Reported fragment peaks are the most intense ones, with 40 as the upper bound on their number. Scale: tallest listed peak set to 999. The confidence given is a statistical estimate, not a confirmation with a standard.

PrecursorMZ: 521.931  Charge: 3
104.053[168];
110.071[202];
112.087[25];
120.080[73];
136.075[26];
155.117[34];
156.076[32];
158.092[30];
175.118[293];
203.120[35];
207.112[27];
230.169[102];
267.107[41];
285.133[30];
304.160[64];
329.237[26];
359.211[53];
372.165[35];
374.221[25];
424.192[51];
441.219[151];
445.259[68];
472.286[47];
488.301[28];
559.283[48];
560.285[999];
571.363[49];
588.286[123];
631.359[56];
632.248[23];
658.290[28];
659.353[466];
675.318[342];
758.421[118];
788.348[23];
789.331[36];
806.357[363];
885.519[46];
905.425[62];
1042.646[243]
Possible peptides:
  (+229.16)-SGADVVMSFHER [0.99]
Modifications: a TMT 6/10/11-plex tag on the N-terminus | Molecular formula: C64[13C]4H107N18[15N]O21S | Monoisotopic mass: 1562.7714 Da | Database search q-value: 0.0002 | Residues the ladder does not order: S1-G2
Peak identities:
b4: 560.285
b5: 659.353
y6: 806.357
y5: 675.318
y1: 175.118
imm H: 110.071
imm M: 104.053
y3: 441.219
y4: 588.286
b6: 758.421
cleaved tag: 230.169
imm F: 120.080
b3: 445.259
y2: 304.160
y7: 905.425
a5: 631.359
y3-NH3: 424.192
internal HE: 267.107
y6-NH3: 789.331
internal SFH: 372.165
internal FH: 285.133
y1-NH3: 158.092
y5-NH3: 658.290
b2: 374.221
imm R-NH3: 112.087
y6-H2O: 788.348

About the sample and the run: The biological source of the sample is Nematostella vectensis. The sample: material: decellularized mesoglea (extracellular matrix). Proteolysis: trypsin. Mass spectrometer used: Q Exactive.